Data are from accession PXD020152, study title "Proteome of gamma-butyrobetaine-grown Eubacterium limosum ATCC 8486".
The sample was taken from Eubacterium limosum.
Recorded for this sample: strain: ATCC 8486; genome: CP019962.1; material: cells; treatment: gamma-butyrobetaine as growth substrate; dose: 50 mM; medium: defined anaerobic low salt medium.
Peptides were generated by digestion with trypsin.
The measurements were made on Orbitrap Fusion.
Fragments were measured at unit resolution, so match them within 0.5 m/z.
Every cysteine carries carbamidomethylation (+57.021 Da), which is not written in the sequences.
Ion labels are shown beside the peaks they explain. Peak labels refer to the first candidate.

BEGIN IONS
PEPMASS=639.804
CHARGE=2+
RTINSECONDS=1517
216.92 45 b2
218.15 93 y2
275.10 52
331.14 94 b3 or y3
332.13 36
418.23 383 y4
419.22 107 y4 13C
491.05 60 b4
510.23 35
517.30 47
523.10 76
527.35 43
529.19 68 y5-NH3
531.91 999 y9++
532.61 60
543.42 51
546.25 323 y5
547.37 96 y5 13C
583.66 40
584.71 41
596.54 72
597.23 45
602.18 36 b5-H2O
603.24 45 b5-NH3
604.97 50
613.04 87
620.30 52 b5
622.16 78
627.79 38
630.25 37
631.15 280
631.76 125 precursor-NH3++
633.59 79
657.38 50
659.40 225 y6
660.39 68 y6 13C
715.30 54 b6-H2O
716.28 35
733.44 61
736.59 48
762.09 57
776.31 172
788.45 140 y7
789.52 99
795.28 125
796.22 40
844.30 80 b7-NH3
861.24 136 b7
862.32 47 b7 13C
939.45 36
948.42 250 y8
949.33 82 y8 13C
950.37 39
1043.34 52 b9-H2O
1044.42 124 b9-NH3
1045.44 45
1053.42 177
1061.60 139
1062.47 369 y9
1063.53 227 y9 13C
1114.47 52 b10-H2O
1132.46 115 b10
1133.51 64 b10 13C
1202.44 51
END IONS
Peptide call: SENCELQSLAK (prob. 99%)
Elemental formula: C51H87N15O21S | Share of listed intensity explained: 66% | Bond coverage: 8 of 10 | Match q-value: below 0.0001 | Order not shown by the fragments: S1-E2, S8-L9